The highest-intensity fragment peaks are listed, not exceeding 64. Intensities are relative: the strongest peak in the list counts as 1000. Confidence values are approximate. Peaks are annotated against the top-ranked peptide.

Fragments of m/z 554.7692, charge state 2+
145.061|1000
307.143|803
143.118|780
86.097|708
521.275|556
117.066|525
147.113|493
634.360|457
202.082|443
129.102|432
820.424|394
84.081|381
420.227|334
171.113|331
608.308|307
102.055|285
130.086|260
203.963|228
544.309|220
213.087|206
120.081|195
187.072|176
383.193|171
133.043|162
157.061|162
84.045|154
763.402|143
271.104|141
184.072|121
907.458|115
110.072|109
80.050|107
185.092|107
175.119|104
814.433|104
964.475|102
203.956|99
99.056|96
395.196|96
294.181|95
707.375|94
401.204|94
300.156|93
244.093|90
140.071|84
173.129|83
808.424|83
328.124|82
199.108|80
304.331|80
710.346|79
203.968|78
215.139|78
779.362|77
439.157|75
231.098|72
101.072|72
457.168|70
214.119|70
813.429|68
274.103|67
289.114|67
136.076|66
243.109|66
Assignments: immonium E-H2O = 84.045, immonium K-NH3 = 84.081, immonium L/I = 86.097, immonium E = 102.055, a(2)+ = 117.066, y(1)-H2O+ = 129.102, y(1)-NH3+ = 130.086, immonium C(cam) = 133.043, b(2)+ = 145.061, y(1)+ = 147.113, b(3)-H2O+ = 184.072, internal GE = 187.072, b(3)+ = 202.082, internal IT = 215.139, b(4)-H2O+ = 271.104, internal SGE = 274.103, b(4)+ = 289.114, internal GEI = 300.156, y(2)+ = 307.143, b(5)-H2O+ = 328.124, internal GEIT = 401.204, y(3)+ = 420.227, b(6)-H2O+ = 457.168, y(4)+ = 521.275, y(5)+ = 634.360, y(6)+ = 763.402, y(7)+ = 820.424, y(8)+ = 907.458, y(9)+ = 964.475
Putative peptide: SGGSGEITLC[Carbamidomethyl]K [99%]
Modified residues: carbamidomethylation on C10 | Elemental formula: C44H77N13O18S | Calculated mass: 1107.5230 Da | Bonds covered: 9 of 10 | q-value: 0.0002 | Order not shown by the fragments: S1-G2

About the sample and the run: Proteins were proteolysed with trypsin. Acquisition was done on Q Exactive.